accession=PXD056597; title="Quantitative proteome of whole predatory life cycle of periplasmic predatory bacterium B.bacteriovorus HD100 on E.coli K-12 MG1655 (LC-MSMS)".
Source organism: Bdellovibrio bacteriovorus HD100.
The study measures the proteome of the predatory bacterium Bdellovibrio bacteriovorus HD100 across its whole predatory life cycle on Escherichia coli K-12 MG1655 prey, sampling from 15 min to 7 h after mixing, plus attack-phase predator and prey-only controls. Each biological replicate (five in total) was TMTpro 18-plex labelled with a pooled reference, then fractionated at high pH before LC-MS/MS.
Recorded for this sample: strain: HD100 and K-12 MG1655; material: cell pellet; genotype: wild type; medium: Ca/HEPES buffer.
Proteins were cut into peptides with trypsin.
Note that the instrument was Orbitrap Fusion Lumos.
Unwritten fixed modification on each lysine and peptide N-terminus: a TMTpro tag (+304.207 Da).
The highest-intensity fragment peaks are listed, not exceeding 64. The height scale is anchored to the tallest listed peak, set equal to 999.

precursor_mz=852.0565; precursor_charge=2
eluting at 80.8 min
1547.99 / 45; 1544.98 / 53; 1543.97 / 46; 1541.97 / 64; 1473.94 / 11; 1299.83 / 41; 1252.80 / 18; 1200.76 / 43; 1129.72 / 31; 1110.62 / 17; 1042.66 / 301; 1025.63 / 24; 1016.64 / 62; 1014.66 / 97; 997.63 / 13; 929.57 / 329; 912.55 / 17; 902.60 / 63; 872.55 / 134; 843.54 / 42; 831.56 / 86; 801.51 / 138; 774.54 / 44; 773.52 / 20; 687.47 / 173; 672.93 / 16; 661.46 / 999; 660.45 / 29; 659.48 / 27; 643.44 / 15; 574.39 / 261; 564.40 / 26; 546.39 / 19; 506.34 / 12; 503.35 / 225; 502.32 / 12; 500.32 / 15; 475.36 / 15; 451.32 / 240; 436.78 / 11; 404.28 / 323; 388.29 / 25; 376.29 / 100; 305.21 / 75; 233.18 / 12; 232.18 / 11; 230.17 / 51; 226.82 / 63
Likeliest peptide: VVALNAGIPLK
Chance of being right: 99%
Elemental formula: C67[13C]14H141N15[15N]4O19
Calculated monoisotopic mass: 1702.1002 Da
Precursor error: -1.0 ppm
Matched intensity: 89%
From protein: Acetyl-CoA acyltransferase (Bd1835, Q6MM13)
Organism: Bdellovibrio bacteriovorus
Measured neutral mass: 1702.098 Da
Peak labels: whole tag = 305.21; a1 = 376.29; b1 = 404.28; y1 = 451.32; a2 = 475.36; b2 = 503.35; a3 = 546.39; y2 = 564.40; b3 = 574.39; y3-18 = 643.44; a4 = 659.48; y3 = 661.46; b4 = 687.47; a5 = 773.52; y4 = 774.54; b5 = 801.51; y5 = 831.56; parent-17^2+ = 843.54; b6 = 872.55; y6 = 902.60; b7-17 = 912.55; b7 = 929.57; a8 = 1014.66; y7 = 1016.64; b8-17 = 1025.63; b8 = 1042.66; y8 = 1129.72; y9 = 1200.76; b10 = 1252.80; y10 = 1299.83